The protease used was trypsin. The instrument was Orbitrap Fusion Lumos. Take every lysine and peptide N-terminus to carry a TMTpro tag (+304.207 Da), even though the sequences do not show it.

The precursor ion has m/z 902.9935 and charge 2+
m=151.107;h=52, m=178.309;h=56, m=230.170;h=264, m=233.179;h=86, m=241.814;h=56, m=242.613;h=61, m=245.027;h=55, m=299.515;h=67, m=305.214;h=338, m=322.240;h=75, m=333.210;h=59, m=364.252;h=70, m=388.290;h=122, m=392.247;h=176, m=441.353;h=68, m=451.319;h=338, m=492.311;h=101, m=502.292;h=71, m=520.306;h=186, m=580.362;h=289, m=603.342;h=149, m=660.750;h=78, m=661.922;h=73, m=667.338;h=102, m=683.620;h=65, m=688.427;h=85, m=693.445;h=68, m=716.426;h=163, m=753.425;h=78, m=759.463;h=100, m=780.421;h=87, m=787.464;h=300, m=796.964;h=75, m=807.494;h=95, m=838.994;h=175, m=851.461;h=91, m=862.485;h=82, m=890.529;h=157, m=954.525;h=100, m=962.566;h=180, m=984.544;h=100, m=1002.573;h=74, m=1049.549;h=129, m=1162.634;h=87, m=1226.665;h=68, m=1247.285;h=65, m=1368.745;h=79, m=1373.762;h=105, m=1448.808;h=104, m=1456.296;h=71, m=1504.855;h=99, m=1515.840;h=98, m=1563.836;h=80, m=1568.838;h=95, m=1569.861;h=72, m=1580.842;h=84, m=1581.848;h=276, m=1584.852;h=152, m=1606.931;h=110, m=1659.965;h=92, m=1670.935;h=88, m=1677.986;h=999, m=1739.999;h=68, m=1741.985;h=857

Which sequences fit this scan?
SQM[Oxidation]LAM[Oxidation]NIEK
Confidence: firm
Runners-up: none in contention

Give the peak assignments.
cleaved tag 305.214 | a1 364.252 | b1 392.247 | y1 451.319 | a2 492.311 | b2-H2O 502.292 | b2 520.306 | y2 580.362 | b3-CH4SO 603.342 | b3 667.338 | y3 693.445 | b4-CH4SO 716.426 | b4 780.421 | b5-CH4SO 787.464 | y4 807.494 | b5 851.461 | y5-CH4SO 890.529 | y5 954.525

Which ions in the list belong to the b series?
b1, b2, b3, b4 and b5.

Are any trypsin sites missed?
There are none.

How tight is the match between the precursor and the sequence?
The error is +0.3 ppm relative to the theoretical m/z of 902.9933.